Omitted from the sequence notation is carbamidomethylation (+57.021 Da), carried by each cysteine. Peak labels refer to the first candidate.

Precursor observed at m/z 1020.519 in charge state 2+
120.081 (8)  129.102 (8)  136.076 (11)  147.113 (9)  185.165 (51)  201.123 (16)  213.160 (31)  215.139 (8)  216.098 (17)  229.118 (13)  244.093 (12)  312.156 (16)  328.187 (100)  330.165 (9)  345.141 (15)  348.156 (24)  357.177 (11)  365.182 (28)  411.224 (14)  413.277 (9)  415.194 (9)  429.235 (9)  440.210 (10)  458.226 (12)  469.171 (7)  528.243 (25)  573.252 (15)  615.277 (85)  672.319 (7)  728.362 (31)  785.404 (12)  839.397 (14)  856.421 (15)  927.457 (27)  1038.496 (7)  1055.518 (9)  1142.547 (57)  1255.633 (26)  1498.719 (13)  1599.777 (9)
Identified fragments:
y1 +K	147.113
y2 +W[Dioxidation]	365.182
y3 +Y	528.243
y4 +S	615.277
y5 +I	728.362
y6 +Q	856.421
y7 +A	927.457
y8 +Q	1055.518
y9 +S	1142.547
y10 +I	1255.633
y12 +NE	1498.719
y13 +T	1599.777
b2 +IV	213.160
b3 +D	328.187
b7	785.404
y1-H2O	129.102
y2-NH3	348.156
y6-NH3	839.397
y8-NH3	1038.496
a2	185.165
int(IS)	201.123
int(LT)	215.139
int(TN)	216.098
int(DL)	229.118
int(NE)	244.093
int(DLT-H2O)	312.156
int(DLT)	330.165
int(TNE)	345.141
int(NEI)	357.177
int(SQAQ)	415.194
int(VDLT)	429.235
int(LTNE)	458.226
int(SYW[Dioxidation])	469.171
imm Y	136.076
Putative peptide: IVDLTNEISQAQISYW[Dioxidation]K (good, 90%)
PTMs: dioxidation on W16
Formula: C91H142N22O31
Cleavages seen: 14 of 16
Observed mass: 2039.023 Da
Order not fixed by the main ion series: I1-V2, N6-E7

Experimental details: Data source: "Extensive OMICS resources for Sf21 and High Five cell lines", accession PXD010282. The study covers Spodoptera frugiperda and Trichoplusia ni. Conditions of this sample: strain: Sf21; material: cells; extract: tryptic peptides, high pH reversed-phase prefractionated; method: MaxQuant Andromeda peak list, HCD FTMS. Enzymatic digestion was performed using trypsin. The software merged each recognised isotope cluster into one peak at charge 1.